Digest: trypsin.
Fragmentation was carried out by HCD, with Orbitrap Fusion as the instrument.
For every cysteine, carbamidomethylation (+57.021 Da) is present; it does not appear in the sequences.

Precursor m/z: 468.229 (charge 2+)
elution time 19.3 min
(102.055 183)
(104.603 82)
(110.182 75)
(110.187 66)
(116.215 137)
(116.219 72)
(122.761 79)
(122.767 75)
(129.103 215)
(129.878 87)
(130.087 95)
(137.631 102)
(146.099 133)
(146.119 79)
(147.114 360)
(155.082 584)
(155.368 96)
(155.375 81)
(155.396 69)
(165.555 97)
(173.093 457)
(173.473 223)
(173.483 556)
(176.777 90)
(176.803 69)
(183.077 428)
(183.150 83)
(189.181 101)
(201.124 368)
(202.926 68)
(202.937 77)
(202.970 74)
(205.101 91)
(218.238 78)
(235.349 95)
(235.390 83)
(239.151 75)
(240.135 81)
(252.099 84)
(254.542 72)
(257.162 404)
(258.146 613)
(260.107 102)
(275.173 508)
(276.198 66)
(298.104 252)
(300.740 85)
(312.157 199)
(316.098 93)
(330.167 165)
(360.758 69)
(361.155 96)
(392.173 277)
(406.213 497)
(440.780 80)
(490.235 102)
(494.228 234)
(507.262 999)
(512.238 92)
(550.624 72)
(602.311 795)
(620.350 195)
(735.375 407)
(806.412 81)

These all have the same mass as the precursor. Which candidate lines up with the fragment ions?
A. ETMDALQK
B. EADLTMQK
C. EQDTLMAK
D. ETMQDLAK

Answer: B
Number of matched b and y ions: 3 for A, 7 for B, 2 for C and 2 for D.

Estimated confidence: 99%
Matched peaks:
m/z 102.055: a(1)
m/z 129.103: y(1)-18
m/z 130.087: y(1)-17
m/z 147.114: y(1)
m/z 173.093: a(2)
m/z 183.077: b(2)-18
m/z 257.162: y(2)-18
m/z 258.146: y(2)-17
m/z 260.107: int. MQ
m/z 275.173: y(2)
m/z 298.104: b(3)-18
m/z 312.157: int. DLT-18
m/z 330.167: int. DLT
m/z 361.155: int. TMQ
m/z 406.213: y(3)
m/z 490.235: y(4)-17
m/z 507.262: y(4)
m/z 512.238: b(5)-18
m/z 620.350: y(5)
m/z 735.375: y(6)
m/z 806.412: y(7)